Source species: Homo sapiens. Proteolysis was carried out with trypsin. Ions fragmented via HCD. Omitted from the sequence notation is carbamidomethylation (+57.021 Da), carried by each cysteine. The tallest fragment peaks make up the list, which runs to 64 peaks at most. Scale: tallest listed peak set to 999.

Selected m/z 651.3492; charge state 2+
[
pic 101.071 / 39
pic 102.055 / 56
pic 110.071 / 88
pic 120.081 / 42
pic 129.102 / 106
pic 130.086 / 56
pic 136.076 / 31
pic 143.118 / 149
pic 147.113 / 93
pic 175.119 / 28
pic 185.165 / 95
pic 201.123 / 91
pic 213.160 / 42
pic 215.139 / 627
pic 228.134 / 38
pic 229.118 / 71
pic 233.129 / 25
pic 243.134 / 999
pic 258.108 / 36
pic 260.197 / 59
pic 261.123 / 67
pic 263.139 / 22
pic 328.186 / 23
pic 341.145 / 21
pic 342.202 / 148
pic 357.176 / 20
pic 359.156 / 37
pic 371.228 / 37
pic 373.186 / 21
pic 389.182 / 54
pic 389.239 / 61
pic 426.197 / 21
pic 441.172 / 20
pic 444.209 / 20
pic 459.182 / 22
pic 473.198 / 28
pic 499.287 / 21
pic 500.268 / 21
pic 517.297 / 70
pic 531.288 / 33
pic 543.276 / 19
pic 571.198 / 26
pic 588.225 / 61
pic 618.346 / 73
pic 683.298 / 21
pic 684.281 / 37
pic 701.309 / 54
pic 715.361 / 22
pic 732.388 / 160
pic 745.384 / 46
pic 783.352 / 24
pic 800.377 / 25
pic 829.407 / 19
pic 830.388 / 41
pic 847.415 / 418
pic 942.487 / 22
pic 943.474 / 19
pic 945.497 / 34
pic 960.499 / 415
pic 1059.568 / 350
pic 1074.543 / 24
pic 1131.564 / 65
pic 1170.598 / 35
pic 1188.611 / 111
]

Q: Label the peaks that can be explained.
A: imm. Q = 101.07, imm. E = 102.06, y1-H2O = 129.10, y1-NH3 = 130.09, y1 = 147.11, int VL-CO = 185.17, int EV-CO = 201.12, int VL = 213.16, a2 = 215.14, int EV = 229.12, b2 = 243.13, int QQ(deam) = 258.11, y2 = 260.20, int VLD = 328.19, int TQQ(deam)-H2O = 341.15, b3 = 342.20, int TQQ(deam) = 359.16, y3-H2O = 371.23, y3 = 389.24, int LDNT = 444.21, int DNTQ = 459.18, int NTQQ(deam) = 473.20, y4-H2O = 499.29, y4-NH3 = 500.27, y4 = 517.30, y5 = 618.35, y6-NH3 = 715.36, y6 = 732.39, y7-H2O = 829.41, y7-NH3 = 830.39, y7 = 847.42, y8-H2O = 942.49, y8-NH3 = 943.47, y8 = 960.50, y9 = 1059.57, y10-H2O = 1170.60, y10 = 1188.61

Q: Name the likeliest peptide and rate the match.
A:
  IEVLDNTQQ(deam)LK | 98%